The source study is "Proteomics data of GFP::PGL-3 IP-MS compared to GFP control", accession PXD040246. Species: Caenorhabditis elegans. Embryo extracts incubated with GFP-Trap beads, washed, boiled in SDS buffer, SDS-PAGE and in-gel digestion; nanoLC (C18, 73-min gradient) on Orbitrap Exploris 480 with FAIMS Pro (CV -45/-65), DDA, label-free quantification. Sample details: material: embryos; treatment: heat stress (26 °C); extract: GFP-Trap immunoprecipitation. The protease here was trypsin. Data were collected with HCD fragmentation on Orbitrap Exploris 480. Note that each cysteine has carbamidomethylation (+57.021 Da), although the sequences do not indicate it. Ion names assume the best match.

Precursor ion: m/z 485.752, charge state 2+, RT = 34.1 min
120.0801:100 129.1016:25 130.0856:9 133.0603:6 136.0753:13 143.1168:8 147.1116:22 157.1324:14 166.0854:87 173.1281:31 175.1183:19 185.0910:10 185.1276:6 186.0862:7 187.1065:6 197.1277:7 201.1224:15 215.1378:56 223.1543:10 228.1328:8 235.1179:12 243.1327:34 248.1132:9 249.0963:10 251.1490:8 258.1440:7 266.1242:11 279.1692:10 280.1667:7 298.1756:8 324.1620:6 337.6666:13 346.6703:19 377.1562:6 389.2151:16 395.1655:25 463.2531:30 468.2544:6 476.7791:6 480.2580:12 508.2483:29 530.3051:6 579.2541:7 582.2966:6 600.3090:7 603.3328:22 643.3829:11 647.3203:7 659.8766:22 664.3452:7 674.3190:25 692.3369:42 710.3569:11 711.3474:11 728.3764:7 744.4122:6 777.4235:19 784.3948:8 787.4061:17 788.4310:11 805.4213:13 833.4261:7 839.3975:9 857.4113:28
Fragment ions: immonium F 120.08 | y(1) 166.09 | a(2) 215.14 | b(6) 692.34 | b(2) 243.13 | internal SI-CO 173.13 | y(4) 463.25 | b(4) 508.25 | y(7) 857.41 | internal EQH 395.17 | b(6)-H2O 674.32 | a(7) 777.42 | b(6)++ 346.67 | b(7)-H2O 787.41 | internal SI 201.12 | b(7) 805.42 | b(6)-H2O++ 337.67 | a(4) 480.26 | internal HP 235.12 | internal QH 266.12 | y(6)-NH3 711.35 | y(6)-H2O 710.36 | internal PS 185.09 | y(2) 279.17 | y(7)-H2O 839.40 | internal PSI 298.18 | internal PSI-H2O 280.17 | y(5) 600.31 | y(6) 728.38 | y(5)-H2O 582.30 | internal EQH-H2O 377.16
Top candidate: IEQHPSIF
Chance of being right: 99%
Modifications: none; Elemental formula: C45H67N11O13; Intensity explained: 67%; Bonds covered: 6 of 7; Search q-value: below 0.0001; Protein: Histone acetyltransferase type B catalytic subunit (hat-1, Q21484); Species: Caenorhabditis elegans; Residues the ladder does not order: P5-S6